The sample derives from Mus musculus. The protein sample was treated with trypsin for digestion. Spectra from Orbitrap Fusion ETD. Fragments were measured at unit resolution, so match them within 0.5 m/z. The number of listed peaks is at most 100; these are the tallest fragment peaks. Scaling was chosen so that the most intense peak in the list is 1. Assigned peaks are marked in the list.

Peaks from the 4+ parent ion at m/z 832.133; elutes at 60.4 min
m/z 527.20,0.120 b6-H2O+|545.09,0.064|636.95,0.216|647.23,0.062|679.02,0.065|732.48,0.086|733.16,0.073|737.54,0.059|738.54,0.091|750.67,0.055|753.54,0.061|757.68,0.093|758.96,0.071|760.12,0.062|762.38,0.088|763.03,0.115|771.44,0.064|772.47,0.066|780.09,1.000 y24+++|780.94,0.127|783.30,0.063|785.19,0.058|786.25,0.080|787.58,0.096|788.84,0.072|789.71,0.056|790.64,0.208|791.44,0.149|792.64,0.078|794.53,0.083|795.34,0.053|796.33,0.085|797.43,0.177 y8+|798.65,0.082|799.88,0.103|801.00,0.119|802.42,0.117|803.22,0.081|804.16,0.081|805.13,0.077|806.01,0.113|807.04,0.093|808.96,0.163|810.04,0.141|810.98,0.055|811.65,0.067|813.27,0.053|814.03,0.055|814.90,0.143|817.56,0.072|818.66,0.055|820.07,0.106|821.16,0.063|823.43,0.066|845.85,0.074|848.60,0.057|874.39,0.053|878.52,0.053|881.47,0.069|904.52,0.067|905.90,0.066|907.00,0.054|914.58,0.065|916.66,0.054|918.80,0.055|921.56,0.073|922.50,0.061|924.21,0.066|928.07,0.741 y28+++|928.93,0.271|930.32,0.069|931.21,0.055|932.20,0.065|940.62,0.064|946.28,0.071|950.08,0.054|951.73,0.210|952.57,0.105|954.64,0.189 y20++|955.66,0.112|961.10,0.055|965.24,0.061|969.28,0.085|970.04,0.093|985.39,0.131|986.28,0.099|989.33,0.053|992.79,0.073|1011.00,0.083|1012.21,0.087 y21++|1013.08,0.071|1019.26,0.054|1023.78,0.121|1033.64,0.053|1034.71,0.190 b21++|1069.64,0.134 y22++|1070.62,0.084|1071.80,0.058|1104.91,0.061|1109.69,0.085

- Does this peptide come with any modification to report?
  Yes, modified as follows: acetylation on the N-terminus.

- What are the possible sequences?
  (ac)-AGSDTAPFLSQADDPDDGPAPGHPGLPGPMGNPK
Estimated confidence: secure, 99%
Also possible: none in contention

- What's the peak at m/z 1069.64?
  m/z 1069.64, ion y22++, the last 22 residues (DDPDDGPAPGHPGLPGPMGNPK), charge 2+.

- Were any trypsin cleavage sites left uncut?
  Count: 0.

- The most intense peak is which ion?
  The m/z 780.09 peak is y24+++, meaning the last 24 residues (QADDPDDGPAPGHPGLPGPMGNPK), charge 3+.

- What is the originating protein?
  Protein spinster homolog 1 (Spns1, Q8R0G7), residues 2 to 35.